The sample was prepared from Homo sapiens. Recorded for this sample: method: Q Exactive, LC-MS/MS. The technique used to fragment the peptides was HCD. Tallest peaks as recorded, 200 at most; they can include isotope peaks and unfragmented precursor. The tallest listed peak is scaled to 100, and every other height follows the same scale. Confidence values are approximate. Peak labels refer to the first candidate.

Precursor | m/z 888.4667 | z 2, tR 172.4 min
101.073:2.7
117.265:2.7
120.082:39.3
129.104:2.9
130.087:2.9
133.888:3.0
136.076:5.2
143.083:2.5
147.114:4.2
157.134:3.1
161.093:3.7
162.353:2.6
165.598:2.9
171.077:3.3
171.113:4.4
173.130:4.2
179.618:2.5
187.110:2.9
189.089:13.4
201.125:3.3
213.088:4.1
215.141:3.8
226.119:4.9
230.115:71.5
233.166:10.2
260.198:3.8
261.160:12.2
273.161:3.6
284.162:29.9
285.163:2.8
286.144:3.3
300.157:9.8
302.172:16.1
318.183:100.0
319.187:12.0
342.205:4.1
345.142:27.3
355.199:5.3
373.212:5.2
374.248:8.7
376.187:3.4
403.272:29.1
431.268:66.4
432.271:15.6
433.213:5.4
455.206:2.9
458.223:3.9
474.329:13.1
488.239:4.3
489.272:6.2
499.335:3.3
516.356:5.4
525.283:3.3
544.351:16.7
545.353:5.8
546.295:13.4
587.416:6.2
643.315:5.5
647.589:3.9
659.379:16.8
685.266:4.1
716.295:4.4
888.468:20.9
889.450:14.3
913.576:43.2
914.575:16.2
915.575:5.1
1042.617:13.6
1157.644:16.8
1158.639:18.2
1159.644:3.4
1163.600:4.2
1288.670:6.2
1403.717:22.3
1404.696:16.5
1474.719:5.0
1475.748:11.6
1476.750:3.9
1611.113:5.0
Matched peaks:
147.114  y1+ +K
260.198  y2+ +L
474.329  y4+ +TL
587.416  y5+ +L
913.576  y8+ +PQT
1042.617  y9+ +E
1157.644  y10+ +D
1288.670  y11+ +M
1403.717  y12+ +D
189.089  b2+ +TS
302.172  b3+ +L
373.212  b4+ +A
488.239  b5+ +D
129.104  y1-H2O+
130.087  y1-NH3+
171.077  b2-H2O+
284.162  b3-H2O+
355.199  b4-H2O+
716.295  b7-H2O+
161.093  a2+
888.468  prec++
300.157  internal-LAD
101.073  Imm-Q
285.163  b3-H2O+ isotope
914.575  y8+ isotope
915.575  y8+ 2nd isotope
1158.639  y10+ isotope
1159.644  y10+ 2nd isotope
Ranked matches:
1. TSLADMDEPQTLTLLK [0.99]
PTMs: none
Matched intensity: 33%
Source protein: Ubiquitin-like modifier-activating enzyme 7 (UBA7, P41226)
Observed mass: 1774.919 Da